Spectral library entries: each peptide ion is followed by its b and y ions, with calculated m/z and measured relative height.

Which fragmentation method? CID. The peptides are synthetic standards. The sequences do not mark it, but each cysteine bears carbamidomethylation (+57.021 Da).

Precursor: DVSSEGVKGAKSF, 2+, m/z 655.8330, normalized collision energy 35
215.1026; 10 (b2)
253.1183; 17 (y2)
302.1347; 7 (b3)
381.2133; 11 (y3)
389.1667; 2 (b4)
397.2320; 2 (y8^2+)
401.7007; 2 (b8^2+)
452.2504; 5 (y4)
461.7533; 3 (y9^2+)
465.7300; 1 (b10^2+)
505.2693; 18 (y10^2+)
509.2718; 26 (y5)
518.2093; 5 (b5)
529.7775; 10 (b11^2+)
548.7853; 100 (y11^2+)
573.2935; 89 (b12^2+)
575.2308; 8 (b6)
598.3195; 33 (y12^2+)
637.3668; 38 (y6)
674.2991; 16 (b7)
736.4352; 9 (y7)
793.4567; 56 (y8)
802.3941; 2 (b8)
859.4156; 5 (b9)
922.4993; 16 (y9)
930.4527; 41 (b10)
1009.5313; 17 (y10)
1058.5476; 47 (b11)
1096.5634; 35 (y11)

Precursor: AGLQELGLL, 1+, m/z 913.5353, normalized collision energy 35
370.2085; 2 (b4)
499.2511; 5 (b5)
544.3341; 3 (y5)
612.3351; 15 (b6)
669.3566; 19 (b7)
672.3926; 2 (y6)
782.4407; 100 (b8)
785.4767; 1 (y7)

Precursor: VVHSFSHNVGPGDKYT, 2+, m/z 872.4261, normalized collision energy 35
283.1288; 1 (y2)
336.2030; 10 (b3)
411.2238; 8 (y3)
423.2350; 5 (b4)
454.7223; 10 (b8^2+)
526.2507; 2 (y4)
544.2620; 1 (y10^2+)
570.3035; 4 (b5)
657.3355; 8 (b6)
667.3178; 14 (b13^2+)
680.3250; 21 (y6)
704.8282; 12 (y13^2+)
731.3653; 24 (b14^2+)
737.3464; 50 (y7)
773.3577; 80 (y14^2+)
794.3944; 15 (b7)
812.8970; 100 (b15^2+)
822.8919; 8 (y15^2+)
836.4149; 15 (y8)
908.4373; 21 (b8)
950.4578; 16 (y9)
1007.5057; 67 (b9)
1064.5272; 33 (b10)
1087.5167; 12 (y10)
1161.5800; 1 (b11)
1174.5487; 21 (y11)
1218.6014; 4 (b12)
1321.6172; 13 (y12)
1333.6284; 23 (b13)
1408.6492; 22 (y13)
1545.7081; 2 (y14)

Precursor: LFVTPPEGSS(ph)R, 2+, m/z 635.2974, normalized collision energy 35
261.1598; 33 (b2)
342.1173; 67 (y2)
356.6367; 7 (y6^2+)
360.2282; 19 (b3)
405.1631; 29 (y7^2+)
429.1494; 4 (y3)
455.6870; 6 (y8^2+)
461.2758; 40 (b4)
486.1708; 8 (y4)
505.2212; 12 (y9^2+)
558.3286; 12 (b5)
615.2134; 6 (y5)
712.2662; 12 (y6)
784.4240; 4 (b7)
809.3189; 100 (y7)
910.3666; 33 (y8)
928.4775; 3 (b9)
1009.4350; 21 (y9)
1095.4758; 4 (b10)

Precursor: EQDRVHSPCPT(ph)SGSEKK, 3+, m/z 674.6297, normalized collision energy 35
202.6288; 3 (y3^2+)
246.1448; 3 (y4^2+)
258.1085; 22 (b2)
265.1219; 1 (b4^2+)
274.6556; 1 (y5^2+)
275.2078; 36 (y2)
314.6561; 4 (b5^2+)
318.1716; 3 (y6^2+)
373.1354; 4 (b3)
383.1855; 18 (b6^2+)
404.2504; 12 (y3)
408.6786; 18 (y7^2+)
426.7016; 50 (b7^2+)
457.2050; 12 (y8^2+)
475.2279; 22 (b8^2+)
491.2824; 8 (y4)
529.2365; 22 (b4)
537.2203; 59 (y9^2+)
548.3038; 17 (y5)
555.2433; 69 (b9^2+)
585.7466; 87 (y10^2+)
603.7697; 18 (b10^2+)
628.3049; 21 (b5)
629.2627; 100 (y11^2+)
635.3359; 44 (y6)
694.2767; 9 (b11^2+)
697.7921; 17 (y12^2+)
737.7927; 15 (b12^2+)
747.3264; 27 (y13^2+)
765.3638; 74 (b6)
766.3034; 26 (b13^2+)
816.3499; 82 (y7)
825.3769; 82 (y14^2+)
852.3959; 60 (b7)
874.3407; 28 (b15^2+)
882.8904; 4 (y15^2+)
913.4026; 41 (y8)
938.3882; 27 (b16^2+)
946.9197; 6 (y16^2+)
949.4486; 4 (b8)
1073.4333; 13 (y9)
1109.4792; 5 (b9)
1170.4861; 8 (y10)
1257.5181; 1 (y11)